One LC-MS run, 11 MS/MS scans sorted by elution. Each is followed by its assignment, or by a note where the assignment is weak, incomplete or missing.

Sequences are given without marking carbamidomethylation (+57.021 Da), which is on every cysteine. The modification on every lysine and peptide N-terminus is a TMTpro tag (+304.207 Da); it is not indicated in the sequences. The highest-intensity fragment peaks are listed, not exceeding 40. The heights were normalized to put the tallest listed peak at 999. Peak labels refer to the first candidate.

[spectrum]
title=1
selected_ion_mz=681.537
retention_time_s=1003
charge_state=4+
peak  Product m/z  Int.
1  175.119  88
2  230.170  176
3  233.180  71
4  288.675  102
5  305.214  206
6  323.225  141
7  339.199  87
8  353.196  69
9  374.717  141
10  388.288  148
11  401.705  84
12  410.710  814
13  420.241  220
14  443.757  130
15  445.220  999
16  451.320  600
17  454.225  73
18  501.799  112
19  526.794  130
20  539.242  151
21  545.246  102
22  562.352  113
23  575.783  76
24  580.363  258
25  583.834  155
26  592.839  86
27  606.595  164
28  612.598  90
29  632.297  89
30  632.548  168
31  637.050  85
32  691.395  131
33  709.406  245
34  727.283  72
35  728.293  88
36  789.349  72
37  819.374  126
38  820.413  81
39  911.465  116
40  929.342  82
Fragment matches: b2^2 (288.68) | whole tag (305.21) | b3^2 (353.20) | b4-H2O^2 (401.71) | b4^2 (410.71) | b1 (420.24) | b5-H3PO4^2 (445.22) | y1 (451.32) | y2-H2O (562.35) | y2 (580.36) | y3-H2O (691.40) | y3 (709.41) | y11-H3PO4^2 (819.37) | b4 (820.41) | y5 (911.47)
What it could be: {"DREDS[+79.9663]PERCS[+79.9663]DSDEEK picked at isotope +1": "85%", "DREDS[+79.9663]PERCSDS[+79.9663]DEEK picked at isotope +1": "10%"}
PTMs: phosphorylation on S5 and phosphorylation on S10 | Elemental formula: C89[13C]14H168N26[15N]4O49P2S | Monoisotopic mass: 2721.1123 Da | From protein: Clathrin interactor 1 (Clint1, Q99KN9) | Residues: 231-246 | Residues whose order the peaks leave open: S5-D11, S12-D13

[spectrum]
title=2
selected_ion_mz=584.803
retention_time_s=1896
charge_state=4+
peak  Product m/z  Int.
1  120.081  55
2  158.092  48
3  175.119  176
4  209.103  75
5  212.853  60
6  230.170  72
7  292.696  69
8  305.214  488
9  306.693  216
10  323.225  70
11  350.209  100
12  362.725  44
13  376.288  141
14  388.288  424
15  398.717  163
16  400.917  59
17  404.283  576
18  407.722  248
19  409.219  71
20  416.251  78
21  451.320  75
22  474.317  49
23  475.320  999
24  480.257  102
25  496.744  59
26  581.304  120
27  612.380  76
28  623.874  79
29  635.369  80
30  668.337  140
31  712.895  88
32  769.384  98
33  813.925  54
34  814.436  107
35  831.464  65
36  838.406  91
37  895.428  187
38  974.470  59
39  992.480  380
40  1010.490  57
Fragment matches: Imm-F (120.08) | y1-NH3 (158.09) | y1 (175.12) | int(AH) (209.10) | whole tag (305.21) | b3^2 (306.69) | b4^2 (350.21) | a1 (376.29) | b5-H2O^2 (398.72) | b1 (404.28) | b5^2 (407.72) | y3 (409.22) | b6^3 (416.25) | b2 (475.32) | b3 (612.38) | b6^2 (623.87) | int(SDK) (635.37) | b5 (814.44)
What it could be: {"VAHSDKPGSTS[+79.9663]AVSFR picked at isotope +2": "25%", "VAHSDKPGST[+79.9663]SAVSFR picked at isotope +2": "15%", "VAHSDKPGS[+79.9663]TSAVSFR picked at isotope +2": "15%", "another sequence or form": "45%"}

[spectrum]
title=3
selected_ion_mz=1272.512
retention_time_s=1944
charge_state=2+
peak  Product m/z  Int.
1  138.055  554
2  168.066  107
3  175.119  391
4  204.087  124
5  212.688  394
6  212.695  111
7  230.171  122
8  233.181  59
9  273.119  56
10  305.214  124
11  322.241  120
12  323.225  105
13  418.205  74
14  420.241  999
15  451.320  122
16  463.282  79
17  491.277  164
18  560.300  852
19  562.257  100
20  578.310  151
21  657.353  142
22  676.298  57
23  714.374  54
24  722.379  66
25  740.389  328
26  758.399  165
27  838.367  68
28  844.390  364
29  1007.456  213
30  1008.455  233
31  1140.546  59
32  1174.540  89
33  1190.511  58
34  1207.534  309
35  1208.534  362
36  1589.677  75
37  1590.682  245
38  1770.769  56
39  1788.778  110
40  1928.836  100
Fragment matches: y1 (175.12) | y2-NH3 (273.12) | whole tag (305.21) | y4 (418.21) | b1 (420.24) | a2 (463.28) | b2 (491.28) | b3-H2O (560.30) | y6 (562.26) | b3 (578.31) | b4-H2O (657.35) | y7 (676.30) | b5-H3PO4 (758.40) | b5-H2O (838.37) | y9 (844.39) | y10 (1007.46) | y10 M+1 (1008.46) | y12-NH3 (1190.51) | y12 (1207.53) | y12 M+1 (1208.53) | y16-H3PO4 (1589.68) | y16-H3PO4 M+1 (1590.68)
What it could be: {"DASPT[+79.9663]PS[+79.9663]TDAEYPANGSGADR picked at isotope +1": "40%", "DASPT[+79.9663]PST[+79.9663]DAEYPANGSGADR picked at isotope +1": "25%", "DAS[+79.9663]PTPS[+79.9663]TDAEYPANGSGADR picked at isotope +1": "10%", "DAS[+79.9663]PTPST[+79.9663]DAEYPANGSGADR picked at isotope +1": "10%", "another sequence or form": "15%"}
From protein: Cytoplasmic protein NCK2 (Nck2, O55033) | Residues: 88-108

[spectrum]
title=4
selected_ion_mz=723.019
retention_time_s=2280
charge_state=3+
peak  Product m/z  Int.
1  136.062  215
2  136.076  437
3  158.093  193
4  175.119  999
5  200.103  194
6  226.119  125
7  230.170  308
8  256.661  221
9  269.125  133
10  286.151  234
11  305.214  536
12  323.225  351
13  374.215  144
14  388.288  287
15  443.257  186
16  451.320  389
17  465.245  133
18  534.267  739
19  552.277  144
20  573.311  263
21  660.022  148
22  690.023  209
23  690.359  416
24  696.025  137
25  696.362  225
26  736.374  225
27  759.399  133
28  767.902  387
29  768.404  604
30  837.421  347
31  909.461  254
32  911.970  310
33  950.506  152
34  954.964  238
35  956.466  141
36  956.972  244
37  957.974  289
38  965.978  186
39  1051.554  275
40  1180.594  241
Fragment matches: Imm-Y (136.08) | y1-NH3 (158.09) | y1 (175.12) | int(AQ) (200.10) | y2-NH3 (286.15) | whole tag (305.21) | y3 (374.22) | b1 (465.25) | b2-H3PO4 (534.27) | y5 (573.31) | p-H3PO4^3 (690.02) | p-H3PO4^3 M+1 (690.36) | y6 (736.37) | y13^2 (767.90) | y13^2 M+1 (768.40) | y7 (837.42) | y8 (950.51) | y9 (1051.55) | y10 (1180.59)
What it could be: {"CS[+79.9663]PTRETLTYAQAQR picked at isotope +1": "95%", "CSPT[+79.9663]RETLTYAQAQR picked at isotope +1": "5%"}
PTMs: phosphorylation on S2 | Elemental formula: C81[13C]7H146N25[15N]2O32PS | Monoisotopic mass: 2165.0261 Da | From protein: Bromodomain and PHD finger-containing protein 3 (Brpf3, B2KF05) | Residues: 25-39 | Residues whose order the peaks leave open: P3-R5, A11-Q12, A13-Q14

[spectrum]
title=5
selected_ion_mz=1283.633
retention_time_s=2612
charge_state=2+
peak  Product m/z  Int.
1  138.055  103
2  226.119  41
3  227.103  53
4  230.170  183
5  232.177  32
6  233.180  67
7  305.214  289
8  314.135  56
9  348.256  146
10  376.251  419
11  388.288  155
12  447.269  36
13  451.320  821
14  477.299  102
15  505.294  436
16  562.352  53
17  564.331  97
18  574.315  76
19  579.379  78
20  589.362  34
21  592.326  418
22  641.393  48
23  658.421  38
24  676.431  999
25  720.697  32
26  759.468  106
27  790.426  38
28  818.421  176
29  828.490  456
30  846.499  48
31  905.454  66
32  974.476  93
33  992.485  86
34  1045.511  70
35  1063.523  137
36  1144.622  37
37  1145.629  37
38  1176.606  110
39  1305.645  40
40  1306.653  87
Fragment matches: int(PQ) (226.12) | int(PE) (227.10) | whole tag (305.21) | int(ESP) (314.14) | a1 (348.26) | b1 (376.25) | y1 (451.32) | a2 (477.30) | b2 (505.29) | y2-NH3 (562.35) | a3 (564.33) | b3-H2O (574.32) | y2 (579.38) | b3 (592.33) | y3-H2O (658.42) | y3 (676.43) | y4-H3PO4 (759.47) | a5 (790.43) | b5 (818.42) | y5-H3PO4 (846.50) | b9 (1176.61) | b10 (1305.65) | b10 M+1 (1306.65)
What it could be: {"AESPETSAVESTQST[+79.9663]PQK picked at isotope +1": "90%"}
PTMs: phosphorylation on T15 | Elemental formula: C92[13C]14H176N23[15N]4O43P | Monoisotopic mass: 2564.2504 Da | From protein: Sister chromatid cohesion protein PDS5 homolog B (Pds5b, Q4VA53) | Residues: 1354-1371 | Residues whose order the peaks leave open: P4-E5, T6-V9, S11-T15

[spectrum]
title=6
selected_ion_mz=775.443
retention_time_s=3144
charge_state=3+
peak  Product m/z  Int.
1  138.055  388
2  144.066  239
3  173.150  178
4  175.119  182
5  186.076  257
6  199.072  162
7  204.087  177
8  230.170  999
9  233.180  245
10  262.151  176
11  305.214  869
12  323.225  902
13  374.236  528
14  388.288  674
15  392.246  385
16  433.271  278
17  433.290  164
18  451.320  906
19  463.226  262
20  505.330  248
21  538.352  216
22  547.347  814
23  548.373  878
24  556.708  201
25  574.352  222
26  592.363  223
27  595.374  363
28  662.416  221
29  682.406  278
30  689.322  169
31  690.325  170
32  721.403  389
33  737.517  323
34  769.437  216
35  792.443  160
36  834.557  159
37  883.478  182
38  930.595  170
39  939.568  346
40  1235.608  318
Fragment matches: whole tag (305.21) | b1 (433.27) | b2^2 (433.29) | y1 (451.32) | y2 (538.35) | b4^2 (547.35) | y3 (595.37) | y4 (682.41) | y5 (769.44) | y6 (883.48)
What it could be: {"QKLDFAENSSGSK picked at isotope +1": "99%"}
PTMs: only the fixed ones | Elemental formula: C83[13C]21H170N20[15N]6O32 | Monoisotopic mass: 2322.3001 Da | From protein: Proliferation marker protein Ki-67 (Mki67, E9PVX6) | Residues: 2246-2258 | Residues whose order the peaks leave open: L3-D4, F5-E7

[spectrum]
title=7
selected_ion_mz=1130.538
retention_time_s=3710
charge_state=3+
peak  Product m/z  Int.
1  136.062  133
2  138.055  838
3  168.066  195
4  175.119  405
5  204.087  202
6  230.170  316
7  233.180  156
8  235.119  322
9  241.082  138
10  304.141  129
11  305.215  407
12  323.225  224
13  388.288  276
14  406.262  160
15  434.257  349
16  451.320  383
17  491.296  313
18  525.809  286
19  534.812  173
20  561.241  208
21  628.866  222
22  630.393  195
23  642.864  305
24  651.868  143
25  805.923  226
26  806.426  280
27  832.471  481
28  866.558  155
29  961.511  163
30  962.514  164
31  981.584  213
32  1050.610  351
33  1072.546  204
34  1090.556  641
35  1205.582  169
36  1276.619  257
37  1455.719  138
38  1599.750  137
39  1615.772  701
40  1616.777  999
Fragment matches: y1 (175.12) | int(PH) (235.12) | whole tag (305.22) | a1 (406.26) | b1 (434.26) | b3^2 (491.30) | b4-H3PO4^2 (525.81) | y5 (630.39) | b6-H3PO4^2 (642.86) | y7 (832.47) | b2 (866.56) | y8 (961.51) | y8 M+1 (962.51) | b3 (981.58) | b4-H3PO4 (1050.61) | y9-H2O (1072.55) | y9 (1090.56) | y10 (1205.58) | y11 (1276.62) | y14 (1615.77) | y14 M+1 (1616.78)
What it could be: {"EKDS[+79.9663]PHM[+15.9949]QDPNQADEEAMTQIIR picked at isotope +2": "95%"}
PTMs: phosphorylation on S4 and oxidation on M7 | Elemental formula: C125[13C]14H226N35[15N]4O52PS2 | Monoisotopic mass: 3386.5769 Da | From protein: Nuclear transcription factor Y subunit alpha (Nfya, P23708) | Residues: 322-344 | Residues whose order the peaks leave open: S4-D9, P10-Q12, A17-M18, T19-I22

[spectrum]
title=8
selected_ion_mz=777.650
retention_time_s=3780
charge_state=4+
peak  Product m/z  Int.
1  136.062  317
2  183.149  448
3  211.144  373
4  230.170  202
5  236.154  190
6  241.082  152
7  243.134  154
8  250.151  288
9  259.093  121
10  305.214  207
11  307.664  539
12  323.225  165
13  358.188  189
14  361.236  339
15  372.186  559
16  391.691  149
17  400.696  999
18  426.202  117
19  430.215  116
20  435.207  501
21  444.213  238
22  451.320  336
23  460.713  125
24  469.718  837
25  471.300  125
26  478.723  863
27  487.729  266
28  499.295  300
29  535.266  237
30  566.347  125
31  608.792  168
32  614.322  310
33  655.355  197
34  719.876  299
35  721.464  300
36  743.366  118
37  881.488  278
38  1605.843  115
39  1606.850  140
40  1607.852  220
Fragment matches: int(PL-CO) (183.15) | int(PL) (211.14) | int(EE-H2O) (241.08) | int(LE) (243.13) | b2^2 (250.15) | int(EE) (259.09) | whole tag (305.21) | b3^2 (307.66) | y3^2 (361.24) | b4^2 (372.19) | b5-H2O^2 (391.69) | b5^2 (400.70) | b6-H2O^2 (435.21) | b6^2 (444.21) | y1 (451.32) | a2 (471.30) | b7-H2O^2 (478.72) | b7^2 (487.73) | b2 (499.30) | b8-H2O^2 (535.27) | b9^2 (608.79) | b3 (614.32) | y9^2 (655.36) | y10^2 (719.88) | y3 (721.46) | b4 (743.37) | y13^2 (881.49)
What it could be: {"GHDEGSSLEEPLIESSEVADNRK picked at isotope +1": "99%"}
PTMs: only the fixed ones | Elemental formula: C118[13C]14H214N32[15N]4O49 | Monoisotopic mass: 3105.5711 Da | From protein: Zinc finger protein Helios (Ikzf2, P81183) | Residues: 73-95 | Residues whose order the peaks leave open: G1-H2, L8-E9, P11-I13, S15-D20, N21-R22

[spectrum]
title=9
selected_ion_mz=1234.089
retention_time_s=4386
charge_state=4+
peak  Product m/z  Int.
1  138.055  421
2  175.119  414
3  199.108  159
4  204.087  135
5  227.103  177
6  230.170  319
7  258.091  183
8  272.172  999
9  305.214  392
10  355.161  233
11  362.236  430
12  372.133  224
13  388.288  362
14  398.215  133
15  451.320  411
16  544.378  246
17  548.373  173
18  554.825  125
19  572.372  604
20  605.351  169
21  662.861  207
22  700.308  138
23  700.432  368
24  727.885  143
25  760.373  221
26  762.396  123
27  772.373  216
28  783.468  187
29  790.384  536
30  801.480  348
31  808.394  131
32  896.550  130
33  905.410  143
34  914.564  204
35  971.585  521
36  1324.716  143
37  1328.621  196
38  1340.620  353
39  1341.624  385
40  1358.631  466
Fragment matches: y1 (175.12) | int(PT) (199.11) | int(PE) (227.10) | int(PC) (258.09) | y2 (272.17) | whole tag (305.21) | int(QPE) (355.16) | b1 (362.24) | int(PCN) (372.13) | a3 (544.38) | b8^2 (554.83) | b3 (572.37) | b9^2 (605.35) | b10^2 (662.86) | int(PCNSLQ) (700.31) | b4 (700.43) | b5-H2O (783.47) | y7-H3PO4 (790.38) | b5 (801.48) | b6-H2O (896.55) | y8-H3PO4 (905.41) | b6 (914.56) | b7 (971.59) | b10 (1324.72) | y12-H3PO4 (1358.63)
What it could be: {"GPIQTLGHTDESASDKGPTQM[+15.9949]PCNSLQPEQVDSFQSS[+79.9663]PR picked at isotope +2": "65%", "GPIQTLGHTDESASDKGPTQM[+15.9949]PCNSLQPEQVDSFQS[+79.9663]SPR picked at isotope +2": "15%", "GPIQTLGHTDESASDKGPTQM[+15.9949]PCNSLQPEQVDS[+79.9663]FQSSPR picked at isotope +2": "5%", "another sequence or form": "15%"}
From protein: Proliferation marker protein Ki-67 (Mki67, E9PVX6) | Residues: 2744-2782

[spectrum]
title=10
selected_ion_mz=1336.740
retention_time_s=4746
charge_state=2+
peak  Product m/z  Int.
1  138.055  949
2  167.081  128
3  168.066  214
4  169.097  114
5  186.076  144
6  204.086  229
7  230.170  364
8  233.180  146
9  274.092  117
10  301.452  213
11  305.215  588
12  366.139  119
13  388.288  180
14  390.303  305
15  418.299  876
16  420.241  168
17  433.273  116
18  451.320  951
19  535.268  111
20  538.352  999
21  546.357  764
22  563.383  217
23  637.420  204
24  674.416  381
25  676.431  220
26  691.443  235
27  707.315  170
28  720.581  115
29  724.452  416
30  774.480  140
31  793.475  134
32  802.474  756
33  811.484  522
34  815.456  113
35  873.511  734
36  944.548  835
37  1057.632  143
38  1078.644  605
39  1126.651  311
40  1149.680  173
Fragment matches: int(AP) (169.10) | whole tag (305.22) | a1 (390.30) | b1 (418.30) | y1 (451.32) | y2 (538.35) | b2 (546.36) | y3 (637.42) | b3 (674.42) | y4 (724.45) | a4 (774.48) | y5-H2O (793.48) | b4 (802.47) | y5 (811.48) | b5 (873.51) | b6 (944.55) | b7 (1057.63) | y8 (1078.64) | b8-H3PO4 (1126.65) | y9 (1149.68)
What it could be: {"LQQQAALS[+79.9663]PTTAPAVSSVSK": "85%", "another sequence or form": "15%"}
PTMs: phosphorylation on S8 | Elemental formula: C101[13C]14H197N26[15N]4O39P | Monoisotopic mass: 2671.4443 Da | From protein: Transcriptional repressor p66-beta (Gatad2b, Q8VHR5) | Residues: 480-499 | Residues whose order the peaks leave open: S8-T11, P13-V15

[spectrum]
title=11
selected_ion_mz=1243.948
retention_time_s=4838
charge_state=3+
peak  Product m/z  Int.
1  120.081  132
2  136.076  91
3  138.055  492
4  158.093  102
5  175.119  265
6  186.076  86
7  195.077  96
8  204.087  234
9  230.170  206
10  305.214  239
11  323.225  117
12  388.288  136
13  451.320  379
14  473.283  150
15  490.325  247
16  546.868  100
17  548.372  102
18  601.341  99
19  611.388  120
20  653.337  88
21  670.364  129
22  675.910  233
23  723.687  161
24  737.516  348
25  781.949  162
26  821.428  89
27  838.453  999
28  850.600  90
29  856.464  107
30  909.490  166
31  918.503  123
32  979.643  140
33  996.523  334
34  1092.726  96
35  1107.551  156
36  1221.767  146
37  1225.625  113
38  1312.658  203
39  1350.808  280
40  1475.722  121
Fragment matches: Imm-F (120.08) | Imm-Y (136.08) | y1-NH3 (158.09) | y1 (175.12) | whole tag (305.21) | y4 (473.28) | b3^2 (490.33) | b4^2 (546.87) | y5 (601.34) | b5^2 (611.39) | y6-H3PO4 (670.36) | b6^2 (675.91) | b1 (737.52) | b8^2 (781.95) | y8-H3PO4 (838.45) | b2 (850.60) | y9-H3PO4 (909.49) | b3 (979.64) | y10-H3PO4 (996.52) | b4 (1092.73) | b5 (1221.77) | y12-H3PO4 (1225.63) | y13-H3PO4 (1312.66) | b6 (1350.81) | y14-H3PO4 (1475.72)
What it could be: {"KLELEEPDSANSSFYSTQSAPAS[+79.9663]QANLR picked at isotope +1": "99%"}
PTMs: phosphorylation on S23 | Elemental formula: C145[13C]14H253N38[15N]4O58P | Monoisotopic mass: 3727.8228 Da | From protein: Nuclear mitotic apparatus protein 1 (Numa1, E9Q7G0) | Residues: 1804-1831 | Residues whose order the peaks leave open: P7-D8, S9-S23, A25-L27

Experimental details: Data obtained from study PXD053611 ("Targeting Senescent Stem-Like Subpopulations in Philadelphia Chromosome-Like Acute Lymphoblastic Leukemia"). Organism of origin: Mus musculus. Sample details: run type: fraction series; material: leukemia cells from xenograft; health: CRLF2-rearranged Ph-like B-cell acute lymphoblastic leukemia; treatment: ruxolitinib in vivo; extract: TiO2 phosphopeptide enrichment; mixed channels: ruxolitinib 0, 3, 7, 28, 56 days in two xenograft models; fraction: 2. Peptides were produced with trypsin as the protease. Mass spectrometer: Q Exactive HF. Fragmentation method: HCD.